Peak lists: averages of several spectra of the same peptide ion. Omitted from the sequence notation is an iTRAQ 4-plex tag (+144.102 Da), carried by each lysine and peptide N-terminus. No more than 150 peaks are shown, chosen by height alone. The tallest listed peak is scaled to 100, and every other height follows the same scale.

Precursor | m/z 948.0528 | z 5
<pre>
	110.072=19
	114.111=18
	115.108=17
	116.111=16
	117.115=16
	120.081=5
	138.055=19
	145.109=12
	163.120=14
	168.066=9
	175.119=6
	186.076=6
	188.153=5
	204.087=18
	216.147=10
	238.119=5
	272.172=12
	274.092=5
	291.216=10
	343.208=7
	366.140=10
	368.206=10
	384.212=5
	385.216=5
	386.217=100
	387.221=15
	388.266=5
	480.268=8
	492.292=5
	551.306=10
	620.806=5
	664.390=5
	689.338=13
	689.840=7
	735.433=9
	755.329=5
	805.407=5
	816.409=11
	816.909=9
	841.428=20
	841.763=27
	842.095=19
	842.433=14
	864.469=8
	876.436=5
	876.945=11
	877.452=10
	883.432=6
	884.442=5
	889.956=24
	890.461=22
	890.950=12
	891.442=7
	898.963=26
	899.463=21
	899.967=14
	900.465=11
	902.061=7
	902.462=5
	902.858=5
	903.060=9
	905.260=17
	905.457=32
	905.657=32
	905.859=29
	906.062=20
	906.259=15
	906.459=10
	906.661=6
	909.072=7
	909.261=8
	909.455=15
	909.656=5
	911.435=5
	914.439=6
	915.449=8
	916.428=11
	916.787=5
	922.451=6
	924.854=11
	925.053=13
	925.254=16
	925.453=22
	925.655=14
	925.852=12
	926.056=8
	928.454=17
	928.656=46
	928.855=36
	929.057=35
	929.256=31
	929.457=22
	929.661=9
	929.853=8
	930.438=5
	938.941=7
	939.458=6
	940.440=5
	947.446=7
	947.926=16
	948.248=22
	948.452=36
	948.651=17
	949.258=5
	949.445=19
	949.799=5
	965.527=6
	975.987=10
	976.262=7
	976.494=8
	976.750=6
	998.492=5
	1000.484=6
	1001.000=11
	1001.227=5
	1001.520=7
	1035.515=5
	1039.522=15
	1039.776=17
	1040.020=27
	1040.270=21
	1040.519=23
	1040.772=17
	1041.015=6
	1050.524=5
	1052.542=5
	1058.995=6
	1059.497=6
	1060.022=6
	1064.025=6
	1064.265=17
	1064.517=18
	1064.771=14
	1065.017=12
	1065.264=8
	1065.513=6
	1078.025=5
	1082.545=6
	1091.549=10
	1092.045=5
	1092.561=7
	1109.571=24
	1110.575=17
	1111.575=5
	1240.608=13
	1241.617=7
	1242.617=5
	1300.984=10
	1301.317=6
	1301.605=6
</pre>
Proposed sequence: AST(ph)PSAPAFYSQAPRPPPS(ph)PSRPEQHTVIHMGSTEALAHAPR
How sure: very weak, 25%
Competing matches: AST(ph)PS(ph)APAFYSQAPRPPPSPSRPEQHTVIHMGSTEALAHAPR - very weak, 10%; AS(ph)TPSAPAFYSQAPRPPPS(ph)PSRPEQHTVIHMGSTEALAHAPR - very weak, 10%; AST(ph)PSAPAFYS(ph)QAPRPPPSPSRPEQHTVIHMGSTEALAHAPR - very weak, 5%; something else - weak, 50%
Identified fragments for the first candidate:
110.072,immonium H
114.111,reporter ion
115.108,reporter ion
116.111,reporter ion
117.115,reporter ion
120.081,immonium F
145.109,intact tag
175.119,y(1)
188.153,a(1)
216.147,b(1)
272.172,y(2)
343.208,y(3)
386.217,b(3)-H3PO4
387.221,b(3)-H3PO4 M+1
480.268,y(4)
551.306,y(5)
620.806,y(12) 2+
664.390,y(6)
689.338,y(13) 2+
689.840,y(13) 2+ M+1
735.433,y(7)
841.428,y(23) 3+
841.763,y(23) 3+ M+1
842.095,y(23) 3+ M+2
842.433,y(23) 3+ M+3
864.469,y(8)
905.457,y(17)-H2O 2+
928.454,p-H3PO4 5+
928.656,p-H3PO4 5+ M+1
928.855,p-H3PO4 5+ M+2
929.057,p-H3PO4 5+ M+3
929.457,y(25) 3+
965.527,y(9)
1035.515,y(10)-NH3
1052.542,y(10)
1058.995,b(19)-H3PO4 2+
1059.497,b(19)-H3PO4 2+ M+1
1082.545,y(20)-H2O 2+
1091.549,y(20) 2+
1092.045,y(20) 2+ M+1
1092.561,y(20) 2+ M+2
1109.571,y(11)
1110.575,y(11) M+1
1111.575,y(11) M+2
1240.608,y(12)
1241.617,y(12) M+1
1242.617,y(12) M+2

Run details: Source organism: Mus musculus. The spectra were recorded with HCD fragmentation.